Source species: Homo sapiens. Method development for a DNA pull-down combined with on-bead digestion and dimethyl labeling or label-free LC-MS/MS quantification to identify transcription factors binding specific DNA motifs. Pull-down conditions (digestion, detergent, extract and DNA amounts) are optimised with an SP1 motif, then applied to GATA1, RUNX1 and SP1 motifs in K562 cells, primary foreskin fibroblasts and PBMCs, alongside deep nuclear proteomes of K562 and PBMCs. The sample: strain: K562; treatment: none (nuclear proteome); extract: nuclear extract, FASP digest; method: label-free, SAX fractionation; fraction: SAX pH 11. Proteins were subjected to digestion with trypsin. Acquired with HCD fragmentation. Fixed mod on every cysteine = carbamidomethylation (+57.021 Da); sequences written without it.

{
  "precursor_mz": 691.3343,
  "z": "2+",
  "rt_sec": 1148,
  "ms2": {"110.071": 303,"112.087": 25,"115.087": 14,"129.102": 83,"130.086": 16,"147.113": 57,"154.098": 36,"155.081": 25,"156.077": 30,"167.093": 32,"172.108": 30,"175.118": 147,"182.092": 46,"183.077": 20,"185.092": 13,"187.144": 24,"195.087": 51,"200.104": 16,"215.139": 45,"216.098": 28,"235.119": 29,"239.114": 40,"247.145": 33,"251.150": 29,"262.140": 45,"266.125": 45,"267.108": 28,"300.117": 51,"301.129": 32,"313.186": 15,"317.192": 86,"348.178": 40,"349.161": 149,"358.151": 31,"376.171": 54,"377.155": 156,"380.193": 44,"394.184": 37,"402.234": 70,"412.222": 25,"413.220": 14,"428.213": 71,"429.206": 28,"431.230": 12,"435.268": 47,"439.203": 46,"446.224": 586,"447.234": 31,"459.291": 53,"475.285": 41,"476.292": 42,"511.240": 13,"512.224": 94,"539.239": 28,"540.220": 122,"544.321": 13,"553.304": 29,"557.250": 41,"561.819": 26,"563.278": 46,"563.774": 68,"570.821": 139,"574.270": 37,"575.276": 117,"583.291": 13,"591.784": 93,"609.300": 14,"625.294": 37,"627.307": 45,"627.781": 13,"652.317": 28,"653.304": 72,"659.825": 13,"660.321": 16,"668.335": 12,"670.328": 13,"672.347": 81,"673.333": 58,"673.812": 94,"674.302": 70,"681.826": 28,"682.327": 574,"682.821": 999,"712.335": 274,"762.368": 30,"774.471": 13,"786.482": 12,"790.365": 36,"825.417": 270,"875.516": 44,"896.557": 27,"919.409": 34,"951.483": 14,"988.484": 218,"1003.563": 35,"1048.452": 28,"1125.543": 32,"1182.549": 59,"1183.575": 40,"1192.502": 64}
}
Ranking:
1. QAGHYLHEEAAR: almost certain, 99%
PTMs: none; Explained intensity: 60%; Residues the ladder does not order: none
Explained peaks:
m/z 110.071: H immonium
m/z 112.087: R-NH3 immonium
m/z 167.093: int. GH-CO
m/z 172.108: a2
m/z 175.118: y1
m/z 182.092: b2-H2O
m/z 183.077: b2-NH3
m/z 195.087: int. GH
m/z 200.104: b2
m/z 239.114: b3-H2O
m/z 251.150: int. LH
m/z 266.125: int. AGH
m/z 267.108: int. HE
m/z 301.129: int. HY
m/z 317.192: y3
m/z 358.151: int. GHY
m/z 376.171: b4-H2O
m/z 377.155: b4-NH3
m/z 380.193: int. LHE
m/z 394.184: b4
m/z 413.220: y7^2+
m/z 429.206: y4-NH3
m/z 539.239: b5-H2O
m/z 540.220: b5-NH3
m/z 557.250: b5
m/z 563.278: y9^2+
m/z 575.276: y5
m/z 591.784: y10^2+
m/z 627.307: y11^2+
m/z 652.317: b6-H2O
m/z 653.304: b6-NH3
m/z 670.328: b6
m/z 682.327: prec-H2O^2+
m/z 682.821: prec-NH3^2+
m/z 712.335: y6
m/z 790.365: b7-NH3
m/z 825.417: y7
m/z 919.409: b8-NH3
m/z 988.484: y8
m/z 1048.452: b9-NH3
m/z 1125.543: y9
m/z 1182.549: y10